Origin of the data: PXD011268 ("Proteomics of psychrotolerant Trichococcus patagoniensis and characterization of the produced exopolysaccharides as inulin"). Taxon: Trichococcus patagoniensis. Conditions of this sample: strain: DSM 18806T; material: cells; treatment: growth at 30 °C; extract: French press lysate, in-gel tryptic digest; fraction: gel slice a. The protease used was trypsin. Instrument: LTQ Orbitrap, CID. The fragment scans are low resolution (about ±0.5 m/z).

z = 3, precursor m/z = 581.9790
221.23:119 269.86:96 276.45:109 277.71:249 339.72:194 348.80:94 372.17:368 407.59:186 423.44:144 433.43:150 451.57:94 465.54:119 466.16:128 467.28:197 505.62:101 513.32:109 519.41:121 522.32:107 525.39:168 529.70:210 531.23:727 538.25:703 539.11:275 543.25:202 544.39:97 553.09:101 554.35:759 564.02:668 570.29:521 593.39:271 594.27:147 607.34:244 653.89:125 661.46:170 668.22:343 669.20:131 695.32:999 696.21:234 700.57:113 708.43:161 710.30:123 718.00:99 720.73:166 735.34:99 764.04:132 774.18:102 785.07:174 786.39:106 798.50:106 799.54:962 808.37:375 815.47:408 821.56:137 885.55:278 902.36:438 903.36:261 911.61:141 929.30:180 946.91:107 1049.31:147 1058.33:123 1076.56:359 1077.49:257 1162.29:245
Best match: TRNPIIFSFHPSAEK
Match confidence: secure
Mods: none | Chemical formula: C80H122N22O22 | Monoisotopic mass: 1742.9104 Da | Precursor error: +2.7 ppm | Intensity explained: 41% | Protein match: Aldehyde-alcohol dehydrogenase (C8U37_1337, A0A2T5I843) | Taxon: Trichococcus patagoniensis | Precursor neutral mass: 1742.915 Da | Stretches of unproven order: T1-N3, P4-I6, P11-E14
Explained peaks:
- 695.32: b6
- 799.54: b14^2+
- 531.23: y5
- 902.36: y8
- 815.47: y7
- 372.17: b3
- 1076.56: b9
- 668.22: y6
- 903.36: y8 13C
- 1077.49: b9 13C
- 607.34: b10^2+
- 696.21: b6 13C
- 529.70: b9-18^2+
- 525.39: y9^2+
- 669.20: y6 13C
- 465.54: b8^2+
- 451.57: y8^2+